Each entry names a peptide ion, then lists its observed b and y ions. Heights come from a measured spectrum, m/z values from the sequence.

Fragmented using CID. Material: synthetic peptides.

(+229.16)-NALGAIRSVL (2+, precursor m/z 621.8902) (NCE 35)
m/z = 231.170; relInt = 4; ion = y2
m/z = 344.213; relInt = 41; ion = b1
m/z = 415.250; relInt = 43; ion = b2
m/z = 463.293; relInt = 100; ion = b7^2+
m/z = 474.303; relInt = 12; ion = y4
m/z = 506.809; relInt = 65; ion = b8^2+
m/z = 528.334; relInt = 47; ion = b3
m/z = 556.343; relInt = 45; ion = b9^2+
m/z = 585.356; relInt = 25; ion = b4
m/z = 587.388; relInt = 10; ion = y5
m/z = 656.393; relInt = 69; ion = b5
m/z = 658.425; relInt = 10; ion = y6
m/z = 715.446; relInt = 59; ion = y7
m/z = 769.477; relInt = 37; ion = b6
m/z = 828.530; relInt = 43; ion = y8
m/z = 899.567; relInt = 37; ion = y9

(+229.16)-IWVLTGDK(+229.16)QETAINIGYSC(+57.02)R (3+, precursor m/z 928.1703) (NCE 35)
m/z = 343.254; relInt = 19; ion = b1
m/z = 378.179; relInt = 2; ion = y6^2+
m/z = 422.182; relInt = 2; ion = y3
m/z = 491.742; relInt = 3; ion = y8^2+
m/z = 527.261; relInt = 3; ion = y9^2+
m/z = 529.334; relInt = 19; ion = b2
m/z = 577.785; relInt = 5; ion = y10^2+
m/z = 585.245; relInt = 7; ion = y4
m/z = 628.402; relInt = 22; ion = b3
m/z = 642.266; relInt = 16; ion = y5
m/z = 686.424; relInt = 9; ion = b8^2+
m/z = 706.335; relInt = 3; ion = y12^2+
m/z = 741.486; relInt = 19; ion = b4
m/z = 750.453; relInt = 13; ion = b9^2+
m/z = 755.350; relInt = 15; ion = y6
m/z = 814.974; relInt = 25; ion = b10^2+
m/z = 842.534; relInt = 13; ion = b5
m/z = 865.498; relInt = 21; ion = b11^2+
m/z = 869.393; relInt = 26; ion = y7
m/z = 884.964; relInt = 100; ion = y13^2+
m/z = 899.555; relInt = 19; ion = b6
m/z = 901.017; relInt = 36; ion = b12^2+
m/z = 942.478; relInt = 5; ion = y14^2+
m/z = 957.559; relInt = 9; ion = b13^2+
m/z = 970.989; relInt = 22; ion = y15^2+
m/z = 982.477; relInt = 13; ion = y8
m/z = 1014.582; relInt = 71; ion = b7
m/z = 1021.512; relInt = 24; ion = y16^2+
m/z = 1053.515; relInt = 12; ion = y9
m/z = 1071.122; relInt = 14; ion = b15^2+
m/z = 1078.054; relInt = 29; ion = y17^2+
m/z = 1099.633; relInt = 26; ion = b16^2+
m/z = 1127.589; relInt = 24; ion = y18^2+
m/z = 1154.562; relInt = 18; ion = y10
m/z = 1181.165; relInt = 7; ion = b17^2+
m/z = 1220.628; relInt = 74; ion = y19^2+
m/z = 1224.681; relInt = 5; ion = b18^2+
m/z = 1283.605; relInt = 9; ion = y11
m/z = 1304.696; relInt = 18; ion = b19^2+
m/z = 1371.840; relInt = 1; ion = b8
m/z = 1411.663; relInt = 5; ion = y12
m/z = 1768.921; relInt = 2; ion = y13

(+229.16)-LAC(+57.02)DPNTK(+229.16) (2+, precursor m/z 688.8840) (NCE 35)
m/z = 343.254; relInt = 100; ion = b1
m/z = 344.713; relInt = 22; ion = y4^2+
m/z = 376.276; relInt = 66; ion = y1
m/z = 402.227; relInt = 3; ion = y5^2+
m/z = 414.291; relInt = 86; ion = b2
m/z = 477.323; relInt = 91; ion = y2
m/z = 482.242; relInt = 3; ion = y6^2+
m/z = 517.761; relInt = 19; ion = y7^2+
m/z = 574.322; relInt = 95; ion = b3
m/z = 591.366; relInt = 56; ion = y3
m/z = 786.402; relInt = 11; ion = b5
m/z = 803.446; relInt = 29; ion = y5
m/z = 900.445; relInt = 12; ion = b6
m/z = 963.477; relInt = 32; ion = y6
m/z = 1001.492; relInt = 11; ion = b7
m/z = 1034.514; relInt = 55; ion = y7

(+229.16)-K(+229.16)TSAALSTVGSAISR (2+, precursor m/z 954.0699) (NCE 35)
m/z = 375.235; relInt = 2; ion = y3
m/z = 446.272; relInt = 8; ion = y4
m/z = 533.304; relInt = 5; ion = y5
m/z = 559.353; relInt = 30; ion = b7^2+
m/z = 587.428; relInt = 51; ion = b1
m/z = 590.326; relInt = 19; ion = y6
m/z = 609.877; relInt = 18; ion = b8^2+
m/z = 610.336; relInt = 2; ion = y13^2+
m/z = 659.411; relInt = 20; ion = b9^2+
m/z = 660.859; relInt = 7; ion = y14^2+
m/z = 687.922; relInt = 24; ion = b10^2+
m/z = 688.476; relInt = 27; ion = b2
m/z = 689.394; relInt = 18; ion = y7
m/z = 731.438; relInt = 34; ion = b11^2+
m/z = 766.956; relInt = 22; ion = b12^2+
m/z = 775.508; relInt = 12; ion = b3
m/z = 790.442; relInt = 15; ion = y8
m/z = 823.498; relInt = 20; ion = b13^2+
m/z = 846.545; relInt = 32; ion = b4
m/z = 867.014; relInt = 22; ion = b14^2+
m/z = 877.474; relInt = 42; ion = y9
m/z = 917.582; relInt = 40; ion = b5
m/z = 990.558; relInt = 22; ion = y10
m/z = 1030.666; relInt = 36; ion = b6
m/z = 1061.595; relInt = 31; ion = y11
m/z = 1117.698; relInt = 20; ion = b7
m/z = 1132.632; relInt = 25; ion = y12
m/z = 1218.746; relInt = 16; ion = b8
m/z = 1219.664; relInt = 57; ion = y13
m/z = 1317.814; relInt = 18; ion = b9
m/z = 1320.712; relInt = 100; ion = y14
m/z = 1374.836; relInt = 9; ion = b10
m/z = 1461.868; relInt = 8; ion = b11
m/z = 1532.905; relInt = 8; ion = b12
m/z = 1645.989; relInt = 9; ion = b13
m/z = 1733.021; relInt = 30; ion = b14

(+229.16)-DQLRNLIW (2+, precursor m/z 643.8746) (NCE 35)
m/z = 205.097; relInt = 4; ion = y1
m/z = 318.181; relInt = 4; ion = y2
m/z = 345.197; relInt = 46; ion = b1
m/z = 371.724; relInt = 22; ion = b4^2+
m/z = 428.746; relInt = 65; ion = b5^2+
m/z = 471.780; relInt = 73; ion = y7^2+
m/z = 473.256; relInt = 16; ion = b2
m/z = 485.288; relInt = 93; ion = b6^2+
m/z = 541.830; relInt = 100; ion = b7^2+
m/z = 586.340; relInt = 16; ion = b3
m/z = 701.409; relInt = 9; ion = y5
m/z = 742.441; relInt = 5; ion = b4
m/z = 814.493; relInt = 9; ion = y6
m/z = 856.484; relInt = 3; ion = b5
m/z = 942.552; relInt = 47; ion = y7
m/z = 969.568; relInt = 15; ion = b6
m/z = 1082.652; relInt = 13; ion = b7

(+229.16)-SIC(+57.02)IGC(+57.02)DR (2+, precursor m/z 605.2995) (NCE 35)
m/z = 175.119; relInt = 13; ion = y1
m/z = 290.146; relInt = 5; ion = y2
m/z = 317.202; relInt = 27; ion = b1
m/z = 390.660; relInt = 2; ion = y6^2+
m/z = 430.286; relInt = 23; ion = b2
m/z = 447.202; relInt = 3; ion = y7^2+
m/z = 450.177; relInt = 3; ion = y3
m/z = 507.198; relInt = 22; ion = y4
m/z = 590.317; relInt = 59; ion = b3
m/z = 620.282; relInt = 14; ion = y5
m/z = 703.401; relInt = 48; ion = b4
m/z = 760.422; relInt = 28; ion = b5
m/z = 780.313; relInt = 31; ion = y6
m/z = 893.397; relInt = 29; ion = y7
m/z = 920.453; relInt = 18; ion = b6
m/z = 1035.480; relInt = 100; ion = b7

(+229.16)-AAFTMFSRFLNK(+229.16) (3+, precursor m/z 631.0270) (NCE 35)
m/z = 301.207; relInt = 21; ion = b1
m/z = 302.205; relInt = 6; ion = y3^2+
m/z = 372.244; relInt = 18; ion = b2
m/z = 376.276; relInt = 71; ion = y1
m/z = 453.790; relInt = 6; ion = y5^2+
m/z = 490.319; relInt = 71; ion = y2
m/z = 497.306; relInt = 9; ion = y6^2+
m/z = 519.313; relInt = 18; ion = b3
m/z = 571.305; relInt = 85; ion = b8^2+
m/z = 603.403; relInt = 88; ion = y3
m/z = 620.361; relInt = 29; ion = b4
m/z = 636.360; relInt = 3; ion = y8^2+
m/z = 644.839; relInt = 9; ion = b9^2+
m/z = 686.884; relInt = 18; ion = y9^2+
m/z = 701.381; relInt = 15; ion = b10^2+
m/z = 750.471; relInt = 71; ion = y4
m/z = 751.401; relInt = 94; ion = b5
m/z = 758.403; relInt = 59; ion = b11^2+
m/z = 760.418; relInt = 76; ion = y10^2+
m/z = 795.937; relInt = 100; ion = y11^2+
m/z = 898.469; relInt = 24; ion = b6
m/z = 985.501; relInt = 9; ion = b7
m/z = 993.604; relInt = 3; ion = y6
m/z = 1271.713; relInt = 6; ion = y8

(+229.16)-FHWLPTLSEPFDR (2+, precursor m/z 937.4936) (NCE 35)
m/z = 290.146; relInt = 1; ion = y2
m/z = 375.674; relInt = 1; ion = y6^2+
m/z = 377.239; relInt = 18; ion = b1
m/z = 437.214; relInt = 1; ion = y3
m/z = 514.298; relInt = 31; ion = b2
m/z = 531.267; relInt = 1; ion = y9^2+
m/z = 534.267; relInt = 32; ion = y4
m/z = 663.310; relInt = 2; ion = y5
m/z = 670.864; relInt = 1; ion = b9^2+
m/z = 700.377; relInt = 45; ion = b3
m/z = 749.378; relInt = 2; ion = y12^2+
m/z = 750.342; relInt = 8; ion = y6
m/z = 813.461; relInt = 63; ion = b4
m/z = 850.438; relInt = 3; ion = b12^2+
m/z = 863.426; relInt = 4; ion = y7
m/z = 910.514; relInt = 4; ion = b5
m/z = 964.473; relInt = 5; ion = y8
m/z = 1011.561; relInt = 2; ion = b6
m/z = 1061.526; relInt = 100; ion = y9
m/z = 1124.645; relInt = 6; ion = b7
m/z = 1174.610; relInt = 43; ion = y10
m/z = 1211.677; relInt = 2; ion = b8
m/z = 1340.720; relInt = 17; ion = b9
m/z = 1360.690; relInt = 29; ion = y11
m/z = 1497.749; relInt = 21; ion = y12
m/z = 1699.868; relInt = 15; ion = b12